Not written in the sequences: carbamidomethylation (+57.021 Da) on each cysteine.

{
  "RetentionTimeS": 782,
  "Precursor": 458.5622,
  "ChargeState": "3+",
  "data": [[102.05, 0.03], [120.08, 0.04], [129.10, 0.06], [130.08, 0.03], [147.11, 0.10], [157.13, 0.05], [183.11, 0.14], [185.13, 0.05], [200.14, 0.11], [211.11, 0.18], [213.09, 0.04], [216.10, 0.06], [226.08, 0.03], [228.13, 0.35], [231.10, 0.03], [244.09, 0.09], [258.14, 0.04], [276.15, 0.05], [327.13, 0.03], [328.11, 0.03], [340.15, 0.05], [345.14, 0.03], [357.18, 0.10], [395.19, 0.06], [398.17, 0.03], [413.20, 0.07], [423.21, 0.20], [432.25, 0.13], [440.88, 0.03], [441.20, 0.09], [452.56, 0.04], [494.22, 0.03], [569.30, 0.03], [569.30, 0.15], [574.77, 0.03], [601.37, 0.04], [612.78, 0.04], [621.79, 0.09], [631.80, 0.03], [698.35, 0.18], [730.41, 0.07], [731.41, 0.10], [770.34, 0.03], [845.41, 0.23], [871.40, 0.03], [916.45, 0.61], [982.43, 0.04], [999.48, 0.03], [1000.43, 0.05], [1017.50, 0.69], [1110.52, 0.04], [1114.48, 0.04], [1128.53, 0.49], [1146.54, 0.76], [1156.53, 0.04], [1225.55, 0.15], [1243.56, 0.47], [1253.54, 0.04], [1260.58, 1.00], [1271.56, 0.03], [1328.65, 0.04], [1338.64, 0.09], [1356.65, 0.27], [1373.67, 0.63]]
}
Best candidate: LNETAFEHGVEK (firm)
Matched intensity: 81%; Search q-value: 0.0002; Measured neutral mass: 1372.665 Da
Matched peaks:
y1 147.11
y2 276.15
y4 432.25
y5 569.30
y6 698.35
y7 845.41
y7^2 423.21
y8 916.45
y9 1017.50
y10 1146.54
y11 1260.58
b2 228.13
b3 357.18
y1-H2O 129.10
y2-H2O 258.14
y9-H2O 999.48
y10-H2O 1128.53
y11-NH3 1243.56
y11-H2O^2 621.79
b2-NH3 211.11
b3-NH3 340.15
b4-NH3 441.20
b9-NH3 982.43
a2 200.14
prec-H2O^3 452.56
prec 1373.67
internal-ET-H2O 213.09
internal-NE-CO 216.10
internal-NE-H2O 226.08
internal-ET 231.10
internal-NE 244.09
internal-NET-H2O 327.13
internal-NET 345.14
imm(E) 102.05
imm(F) 120.08

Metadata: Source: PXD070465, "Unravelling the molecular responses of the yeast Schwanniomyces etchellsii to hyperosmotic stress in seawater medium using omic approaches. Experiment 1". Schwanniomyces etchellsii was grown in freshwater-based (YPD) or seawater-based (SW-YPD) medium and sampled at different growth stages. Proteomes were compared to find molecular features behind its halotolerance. Digestion enzyme: trypsin. Source instrument: TripleTOF 6600+.